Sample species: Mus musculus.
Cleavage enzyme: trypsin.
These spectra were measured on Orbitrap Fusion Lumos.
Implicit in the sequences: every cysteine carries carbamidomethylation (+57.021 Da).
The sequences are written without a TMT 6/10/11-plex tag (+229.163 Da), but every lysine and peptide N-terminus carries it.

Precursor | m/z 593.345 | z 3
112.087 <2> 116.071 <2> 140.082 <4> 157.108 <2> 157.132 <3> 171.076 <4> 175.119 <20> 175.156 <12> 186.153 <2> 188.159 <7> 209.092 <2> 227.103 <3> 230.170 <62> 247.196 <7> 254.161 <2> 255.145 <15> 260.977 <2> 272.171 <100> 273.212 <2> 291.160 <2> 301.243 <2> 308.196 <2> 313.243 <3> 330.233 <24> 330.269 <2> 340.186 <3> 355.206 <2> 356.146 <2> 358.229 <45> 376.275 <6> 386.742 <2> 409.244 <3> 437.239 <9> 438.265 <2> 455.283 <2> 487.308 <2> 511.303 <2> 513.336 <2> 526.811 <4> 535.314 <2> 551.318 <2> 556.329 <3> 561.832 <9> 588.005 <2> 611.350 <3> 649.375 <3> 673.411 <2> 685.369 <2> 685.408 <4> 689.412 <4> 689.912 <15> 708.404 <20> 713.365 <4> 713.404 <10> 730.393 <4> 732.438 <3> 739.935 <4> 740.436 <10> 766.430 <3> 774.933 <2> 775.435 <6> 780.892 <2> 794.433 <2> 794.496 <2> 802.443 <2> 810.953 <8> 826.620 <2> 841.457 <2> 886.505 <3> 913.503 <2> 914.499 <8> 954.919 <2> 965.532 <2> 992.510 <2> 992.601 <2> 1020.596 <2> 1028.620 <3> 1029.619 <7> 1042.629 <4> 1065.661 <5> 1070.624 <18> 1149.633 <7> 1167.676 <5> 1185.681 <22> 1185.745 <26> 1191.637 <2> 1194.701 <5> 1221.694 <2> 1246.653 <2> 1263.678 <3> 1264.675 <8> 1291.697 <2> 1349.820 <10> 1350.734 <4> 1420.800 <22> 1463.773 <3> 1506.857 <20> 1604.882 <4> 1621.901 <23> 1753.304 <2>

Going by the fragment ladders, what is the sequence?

Since the precursor at m/z 593.345 has charge 3+, its neutral mass is 1777.013 Da.

We read the y series from the C-terminus, starting from water plus a proton (19.018):
y1 175.119: +156.101 = R
y2 272.171: +97.052 = P
y ion 611.350: +339.179 = a gap of unknown composition
y ion 708.404: +97.054 = P
y ion 1065.661: +357.257 = K(+229.16)
y ion 1194.701: +129.040 = E
y ion 1420.800: +226.099 = a gap consistent with E + P
From the final y ion to the whole peptide (MH+): 357.22 = Q with the terminal +229.16

b series read N-terminus first; origin at a proton (1.007):
b1 358.229: +357.222 = Q with the terminal +229.16
b2 455.283: +97.054 = P
b4 713.365: +258.082 = possibly E + E
b5 1070.624: +357.259 = K(+229.16)
b6 1167.676: +97.052 = P
b ion 1506.857: +339.181 = a gap of unknown composition
Taking water and the last b ion from MH+ leaves 253.15 = a gap consistent with P + R

Between the cleavages of b 455.283 and y 1194.701, by the precursor mass: 129.04 = E

Combined: QPEEKP<gap 339.181>PR. These steps give only the mass of each gap.

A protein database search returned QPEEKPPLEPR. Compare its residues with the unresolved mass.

The gap of 339.181 is PLE, calculated 339.179.
Calculated mass 1777.014 Da; observed 1777.013 Da.

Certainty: very strong
Peak assignments:
ion	m/z
R-NH3 immonium	112.087
y1-H2O+	157.108
y1+	175.119
internal PE-H2O	209.092
internal PE	227.103
intact tag	230.170
y2-H2O+	254.161
y2-NH3+	255.145
y2+	272.171
internal PPL	308.196
a1+	330.233
internal PLE	340.186
internal PEE	356.146
b1+	358.229
internal PPLE	437.239
b2+	455.283
internal EK	487.308
b5-H2O++	526.811
a3+	556.329
y5+	611.350
a4+	685.369
b8++	689.412
y6+	708.404
b4+	713.365
internal PEEK	713.404
a5+	1042.629
y7+	1065.661
b5+	1070.624
b6+	1167.676
y8+	1194.701
y10+	1420.800
b9+	1506.857